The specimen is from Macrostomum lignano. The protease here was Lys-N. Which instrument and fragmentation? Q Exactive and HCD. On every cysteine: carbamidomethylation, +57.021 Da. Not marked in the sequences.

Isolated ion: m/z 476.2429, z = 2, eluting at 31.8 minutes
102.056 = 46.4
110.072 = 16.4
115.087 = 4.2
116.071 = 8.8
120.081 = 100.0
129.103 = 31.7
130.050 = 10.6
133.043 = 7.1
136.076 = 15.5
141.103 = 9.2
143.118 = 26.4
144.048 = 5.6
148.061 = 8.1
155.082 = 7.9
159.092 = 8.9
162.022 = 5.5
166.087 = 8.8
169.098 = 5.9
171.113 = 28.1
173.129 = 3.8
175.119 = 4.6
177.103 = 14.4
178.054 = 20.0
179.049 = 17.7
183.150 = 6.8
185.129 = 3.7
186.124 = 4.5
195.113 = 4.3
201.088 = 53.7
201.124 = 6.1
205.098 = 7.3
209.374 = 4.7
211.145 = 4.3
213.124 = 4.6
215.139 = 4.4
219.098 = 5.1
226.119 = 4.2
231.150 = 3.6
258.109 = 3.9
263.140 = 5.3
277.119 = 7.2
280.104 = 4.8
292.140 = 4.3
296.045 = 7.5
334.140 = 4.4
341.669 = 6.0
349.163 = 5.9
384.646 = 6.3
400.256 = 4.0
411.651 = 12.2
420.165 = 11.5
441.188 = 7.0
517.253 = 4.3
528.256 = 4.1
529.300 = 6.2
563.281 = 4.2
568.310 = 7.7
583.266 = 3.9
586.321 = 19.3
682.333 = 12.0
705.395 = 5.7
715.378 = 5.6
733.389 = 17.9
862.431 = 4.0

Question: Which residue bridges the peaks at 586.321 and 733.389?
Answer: Difference 147.068, in line with phenylalanine (F) (residue mass 147.068).

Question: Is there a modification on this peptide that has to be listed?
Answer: No modifications to list.

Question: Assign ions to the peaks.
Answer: {"y2+ +EA": 219.098, "b4+": 400.256, "b5+ +E": 529.300, "b6+ +G": 586.321, "b7+ +F": 733.389, "b8+ +E": 862.431, "y2-H2O+": 201.088, "b6-H2O+": 568.310, "b7-H2O+": 715.378, "a7+": 705.395, "int AEG": 258.109, "int EGF": 334.140, "immonium E": 102.056, "immonium F": 120.081}

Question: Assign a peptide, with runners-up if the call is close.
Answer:
* KSLAEGFEA (0.99)